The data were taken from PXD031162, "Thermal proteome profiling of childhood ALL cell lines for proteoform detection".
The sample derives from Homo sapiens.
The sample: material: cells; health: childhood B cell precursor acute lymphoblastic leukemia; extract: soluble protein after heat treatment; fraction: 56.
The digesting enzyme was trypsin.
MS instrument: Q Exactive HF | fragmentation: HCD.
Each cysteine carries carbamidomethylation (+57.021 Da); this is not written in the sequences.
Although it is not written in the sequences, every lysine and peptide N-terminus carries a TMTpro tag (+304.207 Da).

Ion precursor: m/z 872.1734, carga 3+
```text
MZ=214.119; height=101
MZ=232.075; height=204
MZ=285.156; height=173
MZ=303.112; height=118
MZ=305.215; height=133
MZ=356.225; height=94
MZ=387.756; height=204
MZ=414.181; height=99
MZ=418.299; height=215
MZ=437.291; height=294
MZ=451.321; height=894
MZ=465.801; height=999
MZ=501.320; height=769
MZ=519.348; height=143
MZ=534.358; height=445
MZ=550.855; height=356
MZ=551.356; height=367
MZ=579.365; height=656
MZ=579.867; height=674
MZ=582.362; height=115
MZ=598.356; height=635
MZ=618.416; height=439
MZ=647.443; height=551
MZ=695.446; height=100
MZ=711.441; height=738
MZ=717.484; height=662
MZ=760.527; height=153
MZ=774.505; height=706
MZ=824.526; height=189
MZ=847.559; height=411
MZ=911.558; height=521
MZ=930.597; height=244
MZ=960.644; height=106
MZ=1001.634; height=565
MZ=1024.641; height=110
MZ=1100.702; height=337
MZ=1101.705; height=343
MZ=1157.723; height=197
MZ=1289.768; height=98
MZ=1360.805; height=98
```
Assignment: ITVVGVGAVGMACAISILM[+15.9949]K
Probability: 0.99
Runners-up: -
Theoretical neutral mass: 2613.4917 Da
Protein: L-lactate dehydrogenase A chain (LDHA, P00338)
What each peak is: 214.12 internal GVG | 232.08 internal AC | 285.16 internal GVGA | 303.11 internal ACA | 305.22 tag ion | 356.23 y3^2+ | 418.30 b1 | 451.32 y1 | 519.35 b2 | 534.36 y2-CH4SO | 598.36 y2 | 618.42 b3 | 647.44 y3-CH4SO | 711.44 y3 | 717.48 b4 | 760.53 y4-CH4SO | 774.51 b5 | 824.53 y4 | 847.56 y5-CH4SO | 911.56 y5 | 930.60 b7 | 960.64 y6-CH4SO | 1001.63 b8 | 1024.64 y6 | 1100.70 b9 | 1101.71 b9 M+1 | 1157.72 b10